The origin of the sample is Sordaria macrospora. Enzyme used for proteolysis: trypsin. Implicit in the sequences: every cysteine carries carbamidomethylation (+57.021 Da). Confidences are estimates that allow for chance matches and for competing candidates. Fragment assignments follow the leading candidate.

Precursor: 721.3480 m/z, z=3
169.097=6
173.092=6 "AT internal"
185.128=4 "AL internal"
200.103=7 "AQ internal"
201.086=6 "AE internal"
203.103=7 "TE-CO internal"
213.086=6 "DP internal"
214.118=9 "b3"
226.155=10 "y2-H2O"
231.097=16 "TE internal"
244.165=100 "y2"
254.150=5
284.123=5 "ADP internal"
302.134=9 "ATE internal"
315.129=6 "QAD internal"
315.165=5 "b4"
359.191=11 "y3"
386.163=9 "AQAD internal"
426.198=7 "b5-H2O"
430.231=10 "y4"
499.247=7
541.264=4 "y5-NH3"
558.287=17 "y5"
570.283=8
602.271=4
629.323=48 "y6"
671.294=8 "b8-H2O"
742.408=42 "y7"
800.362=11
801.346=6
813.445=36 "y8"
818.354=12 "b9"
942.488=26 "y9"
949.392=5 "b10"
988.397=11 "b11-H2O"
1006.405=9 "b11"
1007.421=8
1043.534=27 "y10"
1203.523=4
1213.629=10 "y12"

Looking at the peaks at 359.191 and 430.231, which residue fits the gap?
The separation is 71.040, consistent with alanine (A) at residue mass 71.037.

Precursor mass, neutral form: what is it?
2161.022 Da, found by subtracting 1.00728 from the m/z and multiplying the difference by 3.

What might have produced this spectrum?
AAATESSAEMGLTEALAQADPK
Est. probability: 99%

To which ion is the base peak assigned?
m/z 244.165 is assigned as y2, that is, the last 2 residues (PK), charge 1+.

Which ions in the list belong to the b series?
b3, b4, b9, b10 and b11.

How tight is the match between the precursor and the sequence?
Calculated m/z: 721.3476; error: +0.6 ppm.